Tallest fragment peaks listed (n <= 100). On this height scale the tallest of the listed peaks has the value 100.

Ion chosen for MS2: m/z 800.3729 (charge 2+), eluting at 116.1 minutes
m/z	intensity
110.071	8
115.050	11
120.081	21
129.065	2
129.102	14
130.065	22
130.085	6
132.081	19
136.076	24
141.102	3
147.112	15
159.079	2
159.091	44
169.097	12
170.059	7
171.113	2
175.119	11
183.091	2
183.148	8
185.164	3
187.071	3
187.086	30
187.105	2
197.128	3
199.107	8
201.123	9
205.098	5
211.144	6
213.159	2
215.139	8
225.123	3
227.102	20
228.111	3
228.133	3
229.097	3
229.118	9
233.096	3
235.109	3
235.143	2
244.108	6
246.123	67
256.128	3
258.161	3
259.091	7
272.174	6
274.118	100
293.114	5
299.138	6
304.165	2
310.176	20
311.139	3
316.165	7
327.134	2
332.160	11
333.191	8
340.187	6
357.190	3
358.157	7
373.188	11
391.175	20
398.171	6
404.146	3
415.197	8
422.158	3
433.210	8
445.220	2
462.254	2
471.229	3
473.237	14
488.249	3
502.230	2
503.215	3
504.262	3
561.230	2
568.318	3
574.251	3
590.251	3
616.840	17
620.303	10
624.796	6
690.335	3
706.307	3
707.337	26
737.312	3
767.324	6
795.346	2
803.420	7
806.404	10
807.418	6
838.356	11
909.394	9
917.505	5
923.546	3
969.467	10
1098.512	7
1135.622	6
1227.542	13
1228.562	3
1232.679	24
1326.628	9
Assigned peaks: 147.112 y1, 310.176 y2, 473.237 y3, 620.303 y4, 707.337 y5, 806.404 y6, 969.467 y7, 1098.512 y8, 1227.542 y9, 1326.628 y10, 274.118 b2, 373.188 b3, 502.230 b4, 129.102 y1-H2O, 130.085 y1-NH3, 246.123 a2, 201.123 int VE-CO, 229.118 int VE, 235.109 int SF, 259.091 int EE, 293.114 int EY, 299.138 int YY-CO, 311.139 int FY, 327.134 int YY, 398.171 int SFY, 415.197 int WVE, 561.230 int SFYY, 120.081 imm. F, 136.076 imm. Y, 159.091 imm. W
Possible peptides:
#1 SWVEEYVSFYYK, secure, 99%
Modifications: none | Elemental formula: C79H102N14O22 | Mass error: +1.2 ppm | Intensity explained: 52% | Bond coverage: 10 of 11 | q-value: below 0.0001 | Observed mass: 1598.731 Da

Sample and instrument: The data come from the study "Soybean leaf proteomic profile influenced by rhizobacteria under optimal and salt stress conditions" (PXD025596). organism=Glycine max. Sample conditions: material: leaf; setting: growth chamber, vermiculite; time: 28 days after planting. Protein digestion was performed with trypsin. Data were collected on Q Exactive HF.